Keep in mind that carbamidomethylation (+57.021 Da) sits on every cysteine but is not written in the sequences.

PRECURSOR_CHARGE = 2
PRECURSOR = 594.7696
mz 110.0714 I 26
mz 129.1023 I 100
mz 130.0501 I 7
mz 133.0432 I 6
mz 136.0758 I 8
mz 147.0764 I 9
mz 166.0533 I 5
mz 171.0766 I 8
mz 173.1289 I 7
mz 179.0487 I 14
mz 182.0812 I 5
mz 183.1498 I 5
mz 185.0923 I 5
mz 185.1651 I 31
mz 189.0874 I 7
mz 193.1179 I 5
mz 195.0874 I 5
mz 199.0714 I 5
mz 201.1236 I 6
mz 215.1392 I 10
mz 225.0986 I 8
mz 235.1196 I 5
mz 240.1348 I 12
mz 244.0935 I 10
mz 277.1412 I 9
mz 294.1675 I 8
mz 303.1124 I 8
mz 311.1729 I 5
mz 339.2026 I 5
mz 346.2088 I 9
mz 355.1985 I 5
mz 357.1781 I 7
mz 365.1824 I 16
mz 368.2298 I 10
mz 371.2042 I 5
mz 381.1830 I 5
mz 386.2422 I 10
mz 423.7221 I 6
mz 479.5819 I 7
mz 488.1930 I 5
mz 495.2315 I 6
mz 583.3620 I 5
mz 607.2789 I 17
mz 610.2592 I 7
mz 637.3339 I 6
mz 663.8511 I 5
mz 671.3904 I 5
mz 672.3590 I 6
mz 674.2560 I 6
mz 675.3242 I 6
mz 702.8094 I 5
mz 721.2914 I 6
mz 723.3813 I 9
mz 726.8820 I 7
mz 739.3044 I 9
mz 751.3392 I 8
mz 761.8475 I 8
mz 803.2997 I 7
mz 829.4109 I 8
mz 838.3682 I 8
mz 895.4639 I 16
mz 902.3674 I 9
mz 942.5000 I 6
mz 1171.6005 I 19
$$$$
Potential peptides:
  ASKVEDAGAGHM[Oxidation] (prob. 0.90)
PTMs: oxidation on M12
Molecular formula: C47H77N15O19S
Precursor mass error: +0.5 ppm
Matched intensity: 20%
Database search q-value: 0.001
Protein match: Electron transfer flavoprotein subunit beta (etfb-1, Q9TXI4)
Location: 147-158
Organism: Caenorhabditis elegans
Peptide ends: one end was not made by the enzyme
Residues the ladder does not order: A1-K3, D6-A7, G8-A9
Annotated peaks: [(166.0533, "y1"), (303.1124, "y2"), (488.1930, "y5"), (674.2560, "y7"), (803.2997, "y8"), (902.3674, "y9"), (386.2422, "b4"), (829.4109, "b9"), (495.2315, "y6-CH4SO"), (610.2592, "y7-CH4SO"), (739.3044, "y8-CH4SO"), (838.3682, "y9-CH4SO"), (368.2298, "b4-H2O"), (110.0714, "imm. H")]

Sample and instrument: Sample origin: Caenorhabditis elegans. Sample conditions: strain: syp-4::ha(ie29); gfp::cosa-1(meIs8); genotype: HA-tagged SYP-4, GFP-tagged COSA-1; material: meiotic nuclei from germline; time: young adult (48 hours after L1); medium: peptone-enriched nematode growth medium with E. coli OP50; treatment: bait: anti-HA antibody (SYP-4::HA); extract: anti-HA immunoprecipitation, in-gel digestion. Protease for the digest: chymotrypsin.